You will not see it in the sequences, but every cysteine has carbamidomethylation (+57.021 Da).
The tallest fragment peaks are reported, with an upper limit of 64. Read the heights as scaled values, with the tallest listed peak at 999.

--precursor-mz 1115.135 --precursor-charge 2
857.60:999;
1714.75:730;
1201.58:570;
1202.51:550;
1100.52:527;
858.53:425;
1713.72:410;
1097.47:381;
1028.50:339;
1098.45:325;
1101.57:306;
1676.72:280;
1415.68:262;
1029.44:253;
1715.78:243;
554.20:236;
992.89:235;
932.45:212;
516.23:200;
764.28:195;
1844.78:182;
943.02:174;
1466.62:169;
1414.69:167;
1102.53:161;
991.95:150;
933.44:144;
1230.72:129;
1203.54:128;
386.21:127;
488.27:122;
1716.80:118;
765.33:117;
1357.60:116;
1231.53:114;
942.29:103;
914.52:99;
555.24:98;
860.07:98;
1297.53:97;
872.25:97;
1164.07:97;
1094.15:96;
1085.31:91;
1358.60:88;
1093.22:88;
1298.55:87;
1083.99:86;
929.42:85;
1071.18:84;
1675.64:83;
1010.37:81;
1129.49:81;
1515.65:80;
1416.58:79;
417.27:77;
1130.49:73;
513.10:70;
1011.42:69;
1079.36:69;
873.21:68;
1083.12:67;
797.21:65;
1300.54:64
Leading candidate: VFVGLPTTGGVTPAPAPLPAPAKA - 0.99
Modified residues: none; Theoretical neutral mass: 2228.2569 Da; Intensity explained: 52%; Cleavages seen: 12 of 23; Measured neutral mass: 2228.255 Da; Order not shown by the fragments: V1-F2, V3-L5, P6-T7, P13-A14, P15-A16, P17-L18, P19-A20, P21-A24
Annotation:
y19^2	857.60
y13	1201.58
y12	1100.52
y19	1713.72
b11	1028.50
y12+i	1101.57
b11+i	1029.44
y6	554.20
y10	932.45
b5	516.23
y8	764.28
y16	1414.69
y22^2	991.95
y10+i	933.44
y4	386.21
a5	488.27
y8+i	765.33
y15	1357.60
y10-H2O or y20^2	914.52
y6+i	555.24
b14	1297.53
b9	872.25
y15+i	1358.60
b14+i	1298.55
b10	929.42
b11-H2O	1010.37
b12	1129.49
y17	1515.65
b12+i	1130.49
b9+i	873.21
b8-H2O	797.21
y14	1300.54

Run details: Digestion protease: trypsin. Fragmentation method: CID. Low-resolution MS/MS; allow 0.5 m/z on fragment masses.